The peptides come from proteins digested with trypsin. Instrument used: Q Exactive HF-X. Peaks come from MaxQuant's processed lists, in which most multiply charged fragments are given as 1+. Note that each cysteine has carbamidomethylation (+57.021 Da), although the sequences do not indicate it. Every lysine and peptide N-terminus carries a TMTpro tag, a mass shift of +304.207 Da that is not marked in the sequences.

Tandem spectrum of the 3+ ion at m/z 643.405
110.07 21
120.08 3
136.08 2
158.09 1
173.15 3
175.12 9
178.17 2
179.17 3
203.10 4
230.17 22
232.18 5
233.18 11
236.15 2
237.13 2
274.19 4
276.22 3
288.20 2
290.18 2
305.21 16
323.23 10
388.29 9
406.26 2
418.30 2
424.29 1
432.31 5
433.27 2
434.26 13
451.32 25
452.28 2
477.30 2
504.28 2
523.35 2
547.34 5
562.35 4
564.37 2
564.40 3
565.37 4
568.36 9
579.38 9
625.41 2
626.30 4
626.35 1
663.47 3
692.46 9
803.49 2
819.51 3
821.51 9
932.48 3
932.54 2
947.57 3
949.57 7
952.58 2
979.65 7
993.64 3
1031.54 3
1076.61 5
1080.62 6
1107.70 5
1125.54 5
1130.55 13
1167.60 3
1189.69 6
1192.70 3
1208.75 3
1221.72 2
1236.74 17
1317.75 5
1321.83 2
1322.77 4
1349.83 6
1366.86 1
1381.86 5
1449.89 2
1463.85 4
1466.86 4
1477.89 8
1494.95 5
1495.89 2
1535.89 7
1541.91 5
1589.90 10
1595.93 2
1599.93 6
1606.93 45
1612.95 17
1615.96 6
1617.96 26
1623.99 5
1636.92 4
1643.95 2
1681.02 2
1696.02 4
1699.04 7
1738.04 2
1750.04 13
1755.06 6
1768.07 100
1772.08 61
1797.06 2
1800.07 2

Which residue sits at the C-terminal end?
K = lysine.

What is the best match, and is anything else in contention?
ELKQELQK (99%)

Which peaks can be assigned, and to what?
| m/z | ion |
|---|---|
| 451.32 | y1 +K |
| 579.38 | y2 +Q |
| 692.46 | y3 +L |
| 821.51 | y4 +E |
| 949.57 | y5 +Q |
| 1381.86 | y6 +K |
| 1494.95 | y7 +L |
| 434.26 | b1 +E |
| 547.34 | b2 +L |
| 979.65 | b3 +K |
| 1107.70 | b4 +Q |
| 1236.74 | b5 +E |
| 1349.83 | b6 +L |
| 1477.89 | b7 +Q |
| 562.35 | y2-NH3 |
| 803.49 | y4-H2O |
| 932.54 | y5-NH3 |
| 406.26 | a1 |
| 1208.75 | a5 |
| 1321.83 | a6 |
| 1449.89 | a7 |
| 305.21 | intact tag |

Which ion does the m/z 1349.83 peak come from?
m/z 1349.83 is labelled b6, which refers to the first 6 residues (ELKQEL), charge 1+.

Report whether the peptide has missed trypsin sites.
Number missed: 1, directly after K3.

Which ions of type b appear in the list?
b1, b2, b3, b4, b5, b6 and b7.